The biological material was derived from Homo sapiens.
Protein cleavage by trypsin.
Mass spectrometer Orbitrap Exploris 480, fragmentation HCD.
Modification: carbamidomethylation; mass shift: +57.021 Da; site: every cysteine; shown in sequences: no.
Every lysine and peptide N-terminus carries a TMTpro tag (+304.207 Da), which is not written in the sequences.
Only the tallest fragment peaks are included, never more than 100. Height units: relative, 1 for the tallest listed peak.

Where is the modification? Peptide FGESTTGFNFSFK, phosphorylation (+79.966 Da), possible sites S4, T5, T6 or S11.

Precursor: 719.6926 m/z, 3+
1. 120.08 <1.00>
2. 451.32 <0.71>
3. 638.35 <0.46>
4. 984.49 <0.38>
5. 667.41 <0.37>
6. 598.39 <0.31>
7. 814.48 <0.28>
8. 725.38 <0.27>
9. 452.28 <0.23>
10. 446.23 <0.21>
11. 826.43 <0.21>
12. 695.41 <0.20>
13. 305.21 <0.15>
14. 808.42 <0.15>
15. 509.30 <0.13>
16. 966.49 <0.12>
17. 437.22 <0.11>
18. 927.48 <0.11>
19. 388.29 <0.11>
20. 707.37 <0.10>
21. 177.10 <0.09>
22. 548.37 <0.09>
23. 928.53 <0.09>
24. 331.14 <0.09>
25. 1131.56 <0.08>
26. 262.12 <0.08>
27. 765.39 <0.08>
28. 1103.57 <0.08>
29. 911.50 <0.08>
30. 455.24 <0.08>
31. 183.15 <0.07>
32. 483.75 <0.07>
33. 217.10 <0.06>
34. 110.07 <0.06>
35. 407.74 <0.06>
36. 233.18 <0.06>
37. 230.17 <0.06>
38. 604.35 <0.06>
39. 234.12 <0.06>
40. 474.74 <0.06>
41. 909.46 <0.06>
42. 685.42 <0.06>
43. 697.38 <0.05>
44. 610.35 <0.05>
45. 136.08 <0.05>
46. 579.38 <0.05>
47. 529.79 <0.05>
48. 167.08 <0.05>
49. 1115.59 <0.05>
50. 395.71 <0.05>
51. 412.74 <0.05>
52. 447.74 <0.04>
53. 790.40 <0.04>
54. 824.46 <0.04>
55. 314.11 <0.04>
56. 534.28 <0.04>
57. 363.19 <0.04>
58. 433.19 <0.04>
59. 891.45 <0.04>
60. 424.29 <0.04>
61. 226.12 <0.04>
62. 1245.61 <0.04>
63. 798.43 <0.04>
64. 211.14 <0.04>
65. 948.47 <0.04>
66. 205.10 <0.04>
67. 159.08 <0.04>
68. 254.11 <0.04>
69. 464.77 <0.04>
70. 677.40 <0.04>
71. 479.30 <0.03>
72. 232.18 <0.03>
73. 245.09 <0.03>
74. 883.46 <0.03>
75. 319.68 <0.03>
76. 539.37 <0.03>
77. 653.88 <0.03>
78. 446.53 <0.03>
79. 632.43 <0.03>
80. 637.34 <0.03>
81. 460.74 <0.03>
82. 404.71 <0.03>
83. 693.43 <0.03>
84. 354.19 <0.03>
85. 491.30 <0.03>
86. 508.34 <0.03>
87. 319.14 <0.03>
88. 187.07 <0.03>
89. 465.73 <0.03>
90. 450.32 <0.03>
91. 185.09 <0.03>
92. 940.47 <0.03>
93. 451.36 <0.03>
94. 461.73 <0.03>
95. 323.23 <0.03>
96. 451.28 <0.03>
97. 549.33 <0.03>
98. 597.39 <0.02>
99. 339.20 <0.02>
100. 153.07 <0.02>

Judged by b6 at 927.48, b7 at 984.49 and b8 at 1131.56, the fit is to S11 and not to T6. What is seen for b5 at 826.43, b6 at 927.48 and b7 at 984.49 fits S11 and does not fit T5. The assignment to S11 agrees with b4 at 725.38, b5 at 826.43 and b7 at 984.49, while the assignment to S4 does not. The site is S11: FGESTTGFNFS[+79.9663]FK.

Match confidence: high, 99%
Fragment matches: y1 (451.32); y2 (598.39); y3 (765.39); b1 (452.28); b2 (509.30); b3 (638.35); b4 (725.38); b5 (826.43); b6 (927.48); b7 (984.49); b8 (1131.56); b9 (1245.61); y3-H3PO4 (667.41); y4-H3PO4 (814.48); y4-H3PO4++ (407.74); y5-H3PO4 (928.53); y5-H3PO4++ (464.77); b2-H2O (491.30); b4-H2O (707.37); b5-H2O (808.42); b6-H2O (909.46); b7-H2O (966.49); a1 (424.29); a3 (610.35); a4 (697.38); a5 (798.43); a8 (1103.57); TG internal (159.08); GF-CO internal (177.10); GE internal (187.07); GF internal (205.10); FN-CO internal (234.12); FN internal (262.12); GFN internal (319.14); imm F (120.08); intact tag (305.21)